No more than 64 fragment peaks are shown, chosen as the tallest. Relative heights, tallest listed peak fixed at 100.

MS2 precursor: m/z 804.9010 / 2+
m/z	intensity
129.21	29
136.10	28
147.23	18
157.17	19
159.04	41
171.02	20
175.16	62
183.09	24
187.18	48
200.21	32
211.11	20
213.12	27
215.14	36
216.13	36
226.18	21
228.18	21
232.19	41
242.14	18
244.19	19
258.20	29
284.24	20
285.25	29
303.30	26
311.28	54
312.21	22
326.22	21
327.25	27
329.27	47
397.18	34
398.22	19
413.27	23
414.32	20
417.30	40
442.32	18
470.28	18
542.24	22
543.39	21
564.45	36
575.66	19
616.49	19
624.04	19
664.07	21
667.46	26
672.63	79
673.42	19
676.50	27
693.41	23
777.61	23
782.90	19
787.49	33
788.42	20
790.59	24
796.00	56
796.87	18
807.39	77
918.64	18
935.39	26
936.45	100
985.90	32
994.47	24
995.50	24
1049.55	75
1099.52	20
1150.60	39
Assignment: TGVSNTLENEFK[Carbamidomethyl]GR, probability 90%
PTMs: carbamidomethylation on K12
Calculated monoisotopic mass: 1607.7903 Da
Explained intensity: 38%
Cleavages seen: 11 of 13
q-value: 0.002
Fragment assignments:
129.21	29	?
136.10	28	?
147.23	18	?
157.17	19	y1-H2O
159.04	41	b2
171.02	20	?
175.16	62	y1
183.09	24	?
187.18	48	?
200.21	32	?
211.11	20	?
213.12	27	?
215.14	36	y2-NH3
216.13	36	?
226.18	21	?
228.18	21	?
232.19	41	y2
242.14	18	?
244.19	19	?
258.20	29	b3
284.24	20	?
285.25	29	?
303.30	26	?
311.28	54	?
312.21	22	?
326.22	21	?
327.25	27	b4-H2O
329.27	47	?
397.18	34	?
398.22	19	?
413.27	23	?
414.32	20	?
417.30	40	y3
442.32	18	?
470.28	18	?
542.24	22	b6-H2O
543.39	21	?
564.45	36	y4
575.66	19	?
616.49	19	?
624.04	19	?
664.07	21	?
667.46	26	?
672.63	79	?
673.42	19	?
676.50	27	y11 2+
693.41	23	y5
777.61	23	?
782.90	19	?
787.49	33	?
788.42	20	?
790.59	24	?
796.00	56	p-H2O 2+
796.87	18	?
807.39	77	y6
918.64	18	?
935.39	26	?
936.45	100	y7
985.90	32	?
994.47	24	?
995.50	24	?
1049.55	75	y8
1099.52	20	?
1150.60	39	y9

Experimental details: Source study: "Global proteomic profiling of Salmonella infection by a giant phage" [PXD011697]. The study asks whether mass spectrometry can characterise the proteome of the giant Salmonella phage SPN3US during liquid infection of Salmonella Typhimurium. Cultures were infected with phage or mock-infected with buffer and sampled at several time points after infection. Whole-cell proteins were separated by SDS-PAGE and each lane was cut into slices for LC-MS/MS. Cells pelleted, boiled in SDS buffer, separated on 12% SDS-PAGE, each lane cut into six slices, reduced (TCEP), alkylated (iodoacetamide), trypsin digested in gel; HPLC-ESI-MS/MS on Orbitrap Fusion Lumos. Sample details: organism: Salmonella enterica serovar Typhimurium; material: cells; medium: M9CA medium with glucose. The peptides come from proteins digested with trypsin. MS instrument: Orbitrap Fusion Lumos. Low-resolution MS/MS; allow 0.5 m/z on fragment masses.